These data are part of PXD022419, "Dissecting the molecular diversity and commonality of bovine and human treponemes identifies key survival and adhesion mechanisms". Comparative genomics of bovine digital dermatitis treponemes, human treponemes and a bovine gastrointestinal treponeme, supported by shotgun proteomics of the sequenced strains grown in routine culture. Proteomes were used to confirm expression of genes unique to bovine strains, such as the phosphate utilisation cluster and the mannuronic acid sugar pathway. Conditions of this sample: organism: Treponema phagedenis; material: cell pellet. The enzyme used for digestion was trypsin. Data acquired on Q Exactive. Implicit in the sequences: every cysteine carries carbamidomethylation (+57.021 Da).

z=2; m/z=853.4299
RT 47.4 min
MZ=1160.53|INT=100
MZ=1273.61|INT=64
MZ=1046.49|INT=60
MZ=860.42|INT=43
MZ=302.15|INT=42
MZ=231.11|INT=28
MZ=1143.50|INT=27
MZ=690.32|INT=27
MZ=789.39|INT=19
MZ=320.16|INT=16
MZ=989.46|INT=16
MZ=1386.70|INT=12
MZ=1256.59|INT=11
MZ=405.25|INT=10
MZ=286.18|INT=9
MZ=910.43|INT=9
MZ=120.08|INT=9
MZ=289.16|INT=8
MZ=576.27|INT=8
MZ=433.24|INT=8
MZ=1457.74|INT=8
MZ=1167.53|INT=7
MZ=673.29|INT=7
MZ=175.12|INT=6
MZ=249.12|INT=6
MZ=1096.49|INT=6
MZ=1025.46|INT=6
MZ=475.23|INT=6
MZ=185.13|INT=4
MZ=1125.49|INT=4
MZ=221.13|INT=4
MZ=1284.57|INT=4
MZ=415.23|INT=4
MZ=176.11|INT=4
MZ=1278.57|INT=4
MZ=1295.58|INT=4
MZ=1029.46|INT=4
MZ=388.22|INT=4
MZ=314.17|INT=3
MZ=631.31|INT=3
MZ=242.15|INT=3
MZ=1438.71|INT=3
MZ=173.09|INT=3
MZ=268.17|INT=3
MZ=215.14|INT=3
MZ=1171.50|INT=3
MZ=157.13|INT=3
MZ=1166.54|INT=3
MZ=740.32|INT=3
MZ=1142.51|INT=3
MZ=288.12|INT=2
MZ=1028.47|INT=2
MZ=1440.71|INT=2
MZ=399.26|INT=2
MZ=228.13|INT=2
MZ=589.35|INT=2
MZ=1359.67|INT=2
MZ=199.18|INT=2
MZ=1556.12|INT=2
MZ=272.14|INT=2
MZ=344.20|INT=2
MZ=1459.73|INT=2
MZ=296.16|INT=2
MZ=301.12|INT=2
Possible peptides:
  FTALLNGEAVNTGENR (99%)
Modified residues: none
Molecular formula: C72H116N22O26
Mass error: +1.3 ppm
Backbone bonds with an ion: 13 of 15
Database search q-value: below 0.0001
Fragment ions:
1160.53,y11+
1273.61,y12+
1046.49,y10+
860.42,y8+
302.15,b3-H2O+
231.11,b2-H2O+
1143.50,y11-NH3+
690.32,y6+
789.39,y7+
320.16,b3+
989.46,y9+
1386.70,y13+
1256.59,y12-NH3+
405.25,a4+
286.18,internal TAL
120.08,imm. F
289.16,y2+
576.27,y5+
433.24,b4+
1457.74,y14+
673.29,y6-NH3+
175.12,y1+
249.12,b2+
475.23,y4+
185.13,internal AL
221.13,a2+
415.23,b4-H2O+
1029.46,y10-NH3+
173.09,internal TA
268.17,internal TAL-H2O
157.13,internal AL-CO
1142.51,y11-H2O+
288.12,internal TGE
1028.47,y10-H2O+
1440.71,y14-NH3+
399.26,internal TALL
228.13,internal LN
272.14,y2-NH3+
301.12,internal NGE
Probable second peptide in the scan: ELAVQAANGIYSAEDR (2+, m/z 853.92): b3+ 314.17, y6+ 740.32, y8+ 910.43, y11+ 1166.54